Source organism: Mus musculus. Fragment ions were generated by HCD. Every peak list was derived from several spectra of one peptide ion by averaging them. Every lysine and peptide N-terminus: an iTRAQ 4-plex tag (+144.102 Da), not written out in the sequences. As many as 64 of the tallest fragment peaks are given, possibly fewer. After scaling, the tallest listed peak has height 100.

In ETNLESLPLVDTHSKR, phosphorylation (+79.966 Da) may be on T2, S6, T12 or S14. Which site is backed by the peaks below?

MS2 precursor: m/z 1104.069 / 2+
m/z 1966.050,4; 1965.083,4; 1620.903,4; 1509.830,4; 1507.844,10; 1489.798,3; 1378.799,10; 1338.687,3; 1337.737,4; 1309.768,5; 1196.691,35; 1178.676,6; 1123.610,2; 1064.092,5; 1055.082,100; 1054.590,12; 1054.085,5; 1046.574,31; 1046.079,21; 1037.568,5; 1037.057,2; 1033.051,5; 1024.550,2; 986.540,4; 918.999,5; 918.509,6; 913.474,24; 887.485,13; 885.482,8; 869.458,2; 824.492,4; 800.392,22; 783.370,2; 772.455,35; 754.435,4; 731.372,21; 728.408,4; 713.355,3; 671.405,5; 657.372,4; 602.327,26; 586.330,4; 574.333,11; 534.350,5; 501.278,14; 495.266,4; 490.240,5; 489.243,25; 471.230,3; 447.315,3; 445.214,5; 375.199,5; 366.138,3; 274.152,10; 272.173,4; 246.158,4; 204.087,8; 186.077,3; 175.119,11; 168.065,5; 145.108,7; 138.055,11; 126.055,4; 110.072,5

Modification at S6 explains b3 at 489.243, b4 at 602.327 and b5 at 731.372; modification at T2 does not. The modification must be on S6, not on T12, to fit y5 at 772.455, y6 at 887.485 and y9 at 1196.691. y5 at 772.455, y6 at 887.485 and y9 at 1196.691 can be explained by S6 but not by S14. The modification is located at S6, i.e. ETNLES(ph)LPLVDTHSKR.

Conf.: 0.99
Peaks accounted for:
110.072	immonium H
145.108	cleaved tag
175.119	y1
246.158	a1
274.152	b1
375.199	b2
447.315	y2
471.230	b3-H2O
489.243	b3
490.240	b3+i
534.350	y3
574.333	a4
602.327	b4
671.405	y4
713.355	b5-H2O
731.372	b5
754.435	y5-H2O
772.455	y5
800.392	b6-H3PO4
869.458	y6-H2O
887.485	y6
913.474	b7-H3PO4
918.509	y15-H3PO4²⁺
918.999	y15-H3PO4²⁺+i
986.540	y7
1055.082	precursor-H3PO4²⁺
1123.610	b9-H3PO4
1178.676	y9-H2O
1196.691	y9
1309.768	y10
1378.799	y11-H3PO4
1507.844	y12-H3PO4
1620.903	y13-H3PO4